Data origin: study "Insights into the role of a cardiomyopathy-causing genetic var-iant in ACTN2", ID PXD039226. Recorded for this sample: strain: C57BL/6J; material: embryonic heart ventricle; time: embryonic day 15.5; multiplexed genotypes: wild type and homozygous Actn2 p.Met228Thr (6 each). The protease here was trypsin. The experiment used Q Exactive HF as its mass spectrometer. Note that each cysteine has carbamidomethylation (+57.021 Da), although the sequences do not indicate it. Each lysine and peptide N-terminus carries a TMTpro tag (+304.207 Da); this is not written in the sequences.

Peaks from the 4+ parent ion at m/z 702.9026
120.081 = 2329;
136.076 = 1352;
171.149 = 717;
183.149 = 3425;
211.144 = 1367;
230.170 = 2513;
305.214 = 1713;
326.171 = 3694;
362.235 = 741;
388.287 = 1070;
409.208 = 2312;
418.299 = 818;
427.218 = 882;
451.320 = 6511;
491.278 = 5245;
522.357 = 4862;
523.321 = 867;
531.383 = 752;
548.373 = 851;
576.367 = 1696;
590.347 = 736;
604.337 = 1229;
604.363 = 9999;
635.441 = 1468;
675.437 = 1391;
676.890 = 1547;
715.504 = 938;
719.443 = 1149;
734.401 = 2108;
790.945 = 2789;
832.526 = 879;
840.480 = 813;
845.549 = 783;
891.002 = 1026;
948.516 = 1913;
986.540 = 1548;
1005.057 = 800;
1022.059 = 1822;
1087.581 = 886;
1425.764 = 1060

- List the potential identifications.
  GELVPLDTVLDMLRDAMLAK
Match probability: 99%

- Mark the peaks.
  y1 +K: 451.320
y2 +A: 522.357
y3 +L: 635.441
y9²⁺: 676.890
y10²⁺ +D: 734.401
y11²⁺ +L: 790.945
y12²⁺ +V: 840.480
y13²⁺ +T: 891.002
y14²⁺ +D: 948.516
y15²⁺ +L: 1005.057
b1 +G: 362.235
b2 +E: 491.278
b3 +L: 604.363
b15²⁺: 986.540
b16²⁺ +A: 1022.059
b17²⁺ +M: 1087.581
a3: 576.367
internal PL-CO: 183.149
internal PL: 211.144
internal PLD: 326.171
internal PLDT: 427.218
whole tag: 305.214

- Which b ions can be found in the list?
  b1, b2, b3, b15, b16 and b17.

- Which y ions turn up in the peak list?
  y1, y2, y3, y9, y10, y11, y12, y13, y14 and y15.

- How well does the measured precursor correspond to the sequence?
  Theoretical m/z = 702.9019, thus error = +1.0 ppm.